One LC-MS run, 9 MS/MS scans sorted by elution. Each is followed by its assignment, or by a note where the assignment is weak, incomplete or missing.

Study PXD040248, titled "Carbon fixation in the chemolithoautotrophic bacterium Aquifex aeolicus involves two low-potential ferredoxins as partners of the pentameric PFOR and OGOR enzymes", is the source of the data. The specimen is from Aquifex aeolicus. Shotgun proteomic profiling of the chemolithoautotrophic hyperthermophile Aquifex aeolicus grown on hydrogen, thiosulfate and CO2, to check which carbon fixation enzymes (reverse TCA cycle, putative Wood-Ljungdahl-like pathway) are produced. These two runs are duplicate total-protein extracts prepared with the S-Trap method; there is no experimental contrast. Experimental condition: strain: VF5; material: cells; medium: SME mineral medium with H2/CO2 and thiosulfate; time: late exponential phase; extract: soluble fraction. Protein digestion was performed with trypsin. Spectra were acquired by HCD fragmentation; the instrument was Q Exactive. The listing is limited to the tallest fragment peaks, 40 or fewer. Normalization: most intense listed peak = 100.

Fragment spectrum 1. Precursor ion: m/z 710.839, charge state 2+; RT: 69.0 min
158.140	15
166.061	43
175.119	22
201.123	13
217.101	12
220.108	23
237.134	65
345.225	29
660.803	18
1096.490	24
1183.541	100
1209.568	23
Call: VHSEC(+57.02)LTGDVFR via the M+1 peak (good)
Monoisotopic mass: 1418.6612 Da | Protein match: Riboflavin biosynthesis protein RibBA (ribBA, O66679) | Protein positions: 261-272
Peak labels:
m/z 175.119: y_1
m/z 237.134: b_2
m/z 660.803: y_11^2+
m/z 1183.541: y_10

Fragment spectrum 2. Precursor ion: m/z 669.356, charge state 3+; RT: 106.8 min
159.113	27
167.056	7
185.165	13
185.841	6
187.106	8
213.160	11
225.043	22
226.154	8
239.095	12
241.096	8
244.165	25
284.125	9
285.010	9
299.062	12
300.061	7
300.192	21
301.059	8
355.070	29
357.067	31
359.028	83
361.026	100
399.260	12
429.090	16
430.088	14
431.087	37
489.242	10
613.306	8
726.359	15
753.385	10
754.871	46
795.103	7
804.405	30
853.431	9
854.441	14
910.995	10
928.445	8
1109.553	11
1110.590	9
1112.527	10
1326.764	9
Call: SVIVVGPELQMHQC(+71.04)GLPK (fair)
Peak labels:
m/z 159.113: a_2
m/z 187.106: b_2
m/z 226.154: y_2-H2O
m/z 244.165: y_2
m/z 284.125: GPE internal
m/z 300.192: b_3
m/z 399.260: b_4
m/z 613.306: y_10^2+
m/z 726.359: y_12^2+
m/z 754.871: y_13^2+
m/z 804.405: y_14^2+
m/z 853.431: y_7
m/z 1112.527: y_9

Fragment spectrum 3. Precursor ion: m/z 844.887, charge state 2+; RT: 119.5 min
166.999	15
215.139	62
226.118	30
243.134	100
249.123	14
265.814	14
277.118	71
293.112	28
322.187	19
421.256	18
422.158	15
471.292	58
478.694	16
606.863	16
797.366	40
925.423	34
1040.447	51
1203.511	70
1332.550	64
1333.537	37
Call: ELIEYDQSC(+57.02)EVRF via the M+1 peak (firm)
Monoisotopic mass: 1686.7559 Da | Protein match: Molybdopterin-synthase adenylyltransferase (moeB, O67348) | Protein positions: 259-271
Peak labels:
m/z 215.139: a_2
m/z 243.134: b_2
m/z 293.112: EY internal
m/z 322.187: y_2
m/z 421.256: y_3
m/z 797.366: y_6
m/z 925.423: y_7
m/z 1040.447: y_8
m/z 1203.511: y_9
m/z 1332.550: y_10

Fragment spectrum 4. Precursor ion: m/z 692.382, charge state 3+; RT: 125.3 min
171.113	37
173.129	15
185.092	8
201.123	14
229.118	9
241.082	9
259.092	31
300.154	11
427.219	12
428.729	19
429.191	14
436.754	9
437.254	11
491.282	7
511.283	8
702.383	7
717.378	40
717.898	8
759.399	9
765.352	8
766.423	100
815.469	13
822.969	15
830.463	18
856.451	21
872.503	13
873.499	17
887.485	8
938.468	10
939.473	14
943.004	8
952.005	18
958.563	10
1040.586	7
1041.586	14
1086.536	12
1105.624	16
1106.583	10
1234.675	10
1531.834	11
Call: AVEEIPSLEFKLPESGTVK via the M+2 peak (good)
Monoisotopic mass: 2072.1041 Da | Protein match: Uncharacterized HTH-type transcriptional regulator aq_603 (aq_603, O66861) | Protein positions: 71-89
Peak labels:
m/z 171.113: b_2
m/z 173.129: SL-CO internal
m/z 185.092: PS internal
m/z 201.123: SL internal
m/z 229.118: VE internal
m/z 241.082: EE-H2O internal
m/z 259.092: EE internal
m/z 300.154: b_3
m/z 427.219: EIPS internal
m/z 429.191: b_4
m/z 491.282: y_5
m/z 702.383: PSLEFK internal
m/z 717.378: y_7
m/z 717.898: y_13^2+
m/z 766.423: y_14^2+
m/z 822.969: y_15^2+
m/z 830.463: y_8
m/z 887.485: y_16^2+
m/z 943.004: y_17-H2O^2+
m/z 952.005: y_17^2+
m/z 958.563: y_9
m/z 1105.624: y_10
m/z 1234.675: y_11
m/z 1531.834: y_14

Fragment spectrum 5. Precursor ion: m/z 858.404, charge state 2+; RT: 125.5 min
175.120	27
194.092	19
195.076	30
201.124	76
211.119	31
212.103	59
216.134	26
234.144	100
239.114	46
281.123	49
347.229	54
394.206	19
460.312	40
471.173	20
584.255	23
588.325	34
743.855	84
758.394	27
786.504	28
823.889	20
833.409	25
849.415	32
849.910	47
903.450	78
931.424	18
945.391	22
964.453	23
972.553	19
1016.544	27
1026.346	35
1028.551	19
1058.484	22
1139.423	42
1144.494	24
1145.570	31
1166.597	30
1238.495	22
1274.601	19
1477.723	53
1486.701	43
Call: DIPDEELWEYHIR via the M+1 peak (good)
Monoisotopic mass: 1713.7999 Da | Protein match: Glycogen phosphorylase (glgP, O66932) | Protein positions: 427-439
Peak labels:
m/z 175.120: y_1
m/z 201.124: a_2
m/z 471.173: PDEE internal
m/z 584.255: PDEEL internal
m/z 588.325: y_4
m/z 743.855: y_11^2+
m/z 903.450: y_6
m/z 1016.544: y_7
m/z 1145.570: y_8
m/z 1274.601: y_9
m/z 1486.701: y_11

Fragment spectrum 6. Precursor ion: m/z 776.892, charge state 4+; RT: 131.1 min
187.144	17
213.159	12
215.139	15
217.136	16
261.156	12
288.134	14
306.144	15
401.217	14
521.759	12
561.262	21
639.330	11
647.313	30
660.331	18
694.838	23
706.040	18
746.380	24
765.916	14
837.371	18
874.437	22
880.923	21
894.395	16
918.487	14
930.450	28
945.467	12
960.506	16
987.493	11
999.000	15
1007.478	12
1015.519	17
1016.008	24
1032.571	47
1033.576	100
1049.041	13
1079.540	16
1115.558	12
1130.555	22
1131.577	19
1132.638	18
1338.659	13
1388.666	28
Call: DRDIFVQAGAGIVADSVPEKEWEETVNK via the M+2 peak (good)
Monoisotopic mass: 3101.5306 Da | Protein match: Anthranilate synthase component 1 (trpE, O66849) | Protein positions: 450-477
Peak labels:
m/z 261.156: y_2
m/z 647.313: b_5
m/z 694.838: y_11^2+
m/z 746.380: b_6
m/z 874.437: b_7
m/z 880.923: y_15^2+
m/z 930.450: y_16^2+
m/z 945.467: b_8
m/z 1015.519: y_18^2+
m/z 1079.540: y_20^2+
m/z 1130.555: b_11
m/z 1388.666: y_11

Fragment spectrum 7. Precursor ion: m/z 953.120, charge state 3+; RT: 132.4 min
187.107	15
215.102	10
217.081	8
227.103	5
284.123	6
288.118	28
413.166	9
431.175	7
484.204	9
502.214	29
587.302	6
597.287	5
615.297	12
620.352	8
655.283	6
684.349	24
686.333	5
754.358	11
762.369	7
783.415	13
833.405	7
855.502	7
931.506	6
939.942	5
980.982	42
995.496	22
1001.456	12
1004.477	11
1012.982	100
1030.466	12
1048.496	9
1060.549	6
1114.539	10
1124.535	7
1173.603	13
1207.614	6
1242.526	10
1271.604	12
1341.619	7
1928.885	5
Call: DVSEAIFAPPNC(+71.04)TAVFEPDVPHM(+15.99)GVK (speculative)
Peak labels:
m/z 187.107: a_2
m/z 215.102: b_2
m/z 217.081: SE internal
m/z 227.103: EP internal
m/z 284.123: b_3-H2O
m/z 288.118: SEA internal
m/z 413.166: b_4-H2O
m/z 431.175: b_4
m/z 484.204: b_5-H2O
m/z 502.214: b_5
m/z 587.302: y_5
m/z 597.287: b_6-H2O
m/z 615.297: b_6
m/z 620.352: y_6-CH4SO
m/z 655.283: PPNC(+71.04)TA internal
m/z 684.349: y_6
m/z 762.369: b_7
m/z 783.415: y_7
m/z 833.405: b_8
m/z 980.982: y_18-CH4SO^2+
m/z 995.496: y_9
m/z 1004.477: y_18-NH3^2+
m/z 1012.982: y_18^2+
m/z 1048.496: y_19^2+
m/z 1124.535: y_10
m/z 1207.614: y_11-CH4SO
m/z 1271.604: y_11

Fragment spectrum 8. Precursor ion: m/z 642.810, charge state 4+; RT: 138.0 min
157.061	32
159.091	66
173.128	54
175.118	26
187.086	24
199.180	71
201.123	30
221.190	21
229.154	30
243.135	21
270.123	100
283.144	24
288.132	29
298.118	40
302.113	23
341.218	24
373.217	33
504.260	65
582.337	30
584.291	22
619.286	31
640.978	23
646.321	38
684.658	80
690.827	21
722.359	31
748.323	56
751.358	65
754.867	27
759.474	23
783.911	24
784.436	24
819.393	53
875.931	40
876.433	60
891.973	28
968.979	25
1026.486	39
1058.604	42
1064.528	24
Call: EWSLDWLEKVEEFKEDMPTR via the M+1 peak (firm)
Monoisotopic mass: 2566.2050 Da | Protein match: Transketolase (tkt, O67642) | Protein positions: 361-380
Peak labels:
m/z 159.091: immonium W
m/z 173.128: SL-CO internal
m/z 175.118: y_1
m/z 201.123: SL internal
m/z 243.135: LE internal
m/z 288.132: a_2
m/z 298.118: b_2-H2O
m/z 302.113: DW internal
m/z 373.217: y_3
m/z 504.260: y_4
m/z 584.291: y_14^3+
m/z 619.286: y_5
m/z 646.321: y_15^3+
m/z 684.658: y_16^3+
m/z 690.827: y_11^2+
m/z 722.359: y_17^3+
m/z 748.323: y_6
m/z 751.358: y_18^3+
m/z 754.867: y_12^2+
m/z 819.393: y_13^2+
m/z 875.931: y_14^2+
m/z 876.433: y_7
m/z 968.979: y_15^2+
m/z 1026.486: y_16^2+

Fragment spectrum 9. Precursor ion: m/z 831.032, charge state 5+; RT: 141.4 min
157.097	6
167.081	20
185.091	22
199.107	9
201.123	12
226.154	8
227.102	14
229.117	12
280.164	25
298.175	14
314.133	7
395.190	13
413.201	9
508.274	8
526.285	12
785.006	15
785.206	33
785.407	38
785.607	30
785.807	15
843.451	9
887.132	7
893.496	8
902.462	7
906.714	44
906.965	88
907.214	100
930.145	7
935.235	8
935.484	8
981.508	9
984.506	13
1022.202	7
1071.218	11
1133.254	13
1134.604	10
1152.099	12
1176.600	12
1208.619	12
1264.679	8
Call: LDPSLPESVFLYEMPKPDENLKDEEVLKDYEILLK via the M+2 peak (good)
Monoisotopic mass: 4148.1167 Da | Protein match: Isoleucine--tRNA ligase (ileS, O66651) | Protein positions: 803-837
Peak labels:
m/z 201.123: a_2
m/z 229.117: b_2
m/z 298.175: a_3
m/z 314.133: PES internal
m/z 395.190: b_4-H2O
m/z 413.201: b_4
m/z 508.274: b_5-H2O
m/z 526.285: b_5
m/z 785.006: y_33^5+
m/z 785.206: y_33^5+ 13C
m/z 785.407: y_33^5+ 13C2
m/z 785.607: y_33^5+ 13C3
m/z 843.451: y_21^3+
m/z 887.132: y_22^3+
m/z 893.496: y_7
m/z 930.145: y_23^3+
m/z 984.506: y_24^3+
m/z 1022.202: y_25^3+
m/z 1071.218: y_26^3+
m/z 1133.254: y_28^3+
m/z 1152.099: y_19^2+
m/z 1208.619: y_30^3+
m/z 1264.679: y_21^2+